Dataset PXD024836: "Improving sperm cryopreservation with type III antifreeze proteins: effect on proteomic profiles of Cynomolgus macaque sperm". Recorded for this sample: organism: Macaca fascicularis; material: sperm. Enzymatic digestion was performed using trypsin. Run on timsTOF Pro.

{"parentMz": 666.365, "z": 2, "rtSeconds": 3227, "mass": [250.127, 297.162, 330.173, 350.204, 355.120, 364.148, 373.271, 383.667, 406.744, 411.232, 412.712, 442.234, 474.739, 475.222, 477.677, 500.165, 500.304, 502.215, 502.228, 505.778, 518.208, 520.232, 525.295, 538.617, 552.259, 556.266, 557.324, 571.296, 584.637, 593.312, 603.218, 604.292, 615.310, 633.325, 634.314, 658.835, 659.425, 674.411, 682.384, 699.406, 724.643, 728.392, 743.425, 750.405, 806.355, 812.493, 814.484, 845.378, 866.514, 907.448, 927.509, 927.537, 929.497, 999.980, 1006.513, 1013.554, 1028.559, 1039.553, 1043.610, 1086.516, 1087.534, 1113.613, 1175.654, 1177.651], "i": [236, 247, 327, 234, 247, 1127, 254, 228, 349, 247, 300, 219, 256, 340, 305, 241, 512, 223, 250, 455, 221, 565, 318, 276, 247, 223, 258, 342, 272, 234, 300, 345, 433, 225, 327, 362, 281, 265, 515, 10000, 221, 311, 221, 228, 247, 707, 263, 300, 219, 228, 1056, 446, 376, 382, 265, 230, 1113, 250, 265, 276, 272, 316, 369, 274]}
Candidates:
1. RLSTVAALDTER	80%
2. something else	20%
Marked peaks:
b7++: 350.204
b8++: 406.744
y4-H2O+: 502.228
b10-H2O++: 505.778
y4+: 520.232
y5-H2O+: 615.310
y5+: 633.325
b7-NH3+: 682.384
b7+: 699.406
b8+: 812.493
b9+: 927.537
b10+: 1028.559